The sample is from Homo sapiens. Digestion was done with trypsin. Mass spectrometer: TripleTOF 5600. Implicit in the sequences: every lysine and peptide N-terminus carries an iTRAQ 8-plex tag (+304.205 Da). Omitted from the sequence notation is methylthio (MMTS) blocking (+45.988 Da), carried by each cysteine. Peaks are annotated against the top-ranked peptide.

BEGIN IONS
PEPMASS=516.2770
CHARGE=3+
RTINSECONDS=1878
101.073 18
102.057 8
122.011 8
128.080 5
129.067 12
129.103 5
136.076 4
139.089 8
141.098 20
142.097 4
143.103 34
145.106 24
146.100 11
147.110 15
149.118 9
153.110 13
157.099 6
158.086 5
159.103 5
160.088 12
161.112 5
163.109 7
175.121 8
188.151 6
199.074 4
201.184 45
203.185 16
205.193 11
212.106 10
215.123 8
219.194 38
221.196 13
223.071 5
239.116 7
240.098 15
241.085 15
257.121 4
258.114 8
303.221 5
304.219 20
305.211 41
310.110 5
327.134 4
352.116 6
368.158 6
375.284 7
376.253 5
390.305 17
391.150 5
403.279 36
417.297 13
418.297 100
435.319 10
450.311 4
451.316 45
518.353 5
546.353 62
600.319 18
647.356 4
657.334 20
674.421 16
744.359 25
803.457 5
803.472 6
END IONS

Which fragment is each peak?
451.316,y1 +K
600.319,y2 +C
657.334,y3 +G
744.359,y4 +S
418.297,b1 +I
546.353,b2 +Q
674.421,b3 +Q
803.457,b4 +E
390.305,a1
518.353,a2
305.211,cleaved tag

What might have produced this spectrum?
#1 IQQESGCK (confident)

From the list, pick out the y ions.
y1, y2, y3 and y4.

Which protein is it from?
Far upstream element-binding protein 1 (FUBP1, Q96AE4), residues 126 to 133.

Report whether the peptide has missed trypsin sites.
No site was missed.